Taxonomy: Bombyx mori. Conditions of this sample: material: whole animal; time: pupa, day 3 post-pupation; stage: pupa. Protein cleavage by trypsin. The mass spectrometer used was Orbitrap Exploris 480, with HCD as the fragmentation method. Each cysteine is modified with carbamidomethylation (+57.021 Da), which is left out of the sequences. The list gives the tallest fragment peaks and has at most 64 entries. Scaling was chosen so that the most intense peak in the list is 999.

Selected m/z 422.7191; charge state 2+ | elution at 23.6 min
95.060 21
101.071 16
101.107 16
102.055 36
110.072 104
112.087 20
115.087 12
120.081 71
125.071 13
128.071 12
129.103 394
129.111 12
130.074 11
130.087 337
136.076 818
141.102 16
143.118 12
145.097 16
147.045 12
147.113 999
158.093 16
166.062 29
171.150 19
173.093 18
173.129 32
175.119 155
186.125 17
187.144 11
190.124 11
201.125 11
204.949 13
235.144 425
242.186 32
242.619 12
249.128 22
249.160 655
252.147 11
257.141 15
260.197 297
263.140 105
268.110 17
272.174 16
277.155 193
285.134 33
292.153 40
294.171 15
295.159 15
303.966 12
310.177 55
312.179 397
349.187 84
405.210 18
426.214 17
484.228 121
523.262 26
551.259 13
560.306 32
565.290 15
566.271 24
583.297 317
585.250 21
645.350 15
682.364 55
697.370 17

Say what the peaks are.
{"147.113": "y1 +K", "260.197": "y2 +I", "560.306": "y5 +ENG", "697.370": "y6 +H", "349.187": "y6++", "285.134": "b2 +FH", "585.250": "b5 +ENG", "129.103": "y1-H2O", "130.087": "y1-NH3", "242.186": "y2-H2O", "257.141": "a2", "101.107": "Imm-K", "102.055": "Imm-E", "110.072": "Imm-H", "120.081": "Imm-F"}

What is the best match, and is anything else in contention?
FHENGIK [high]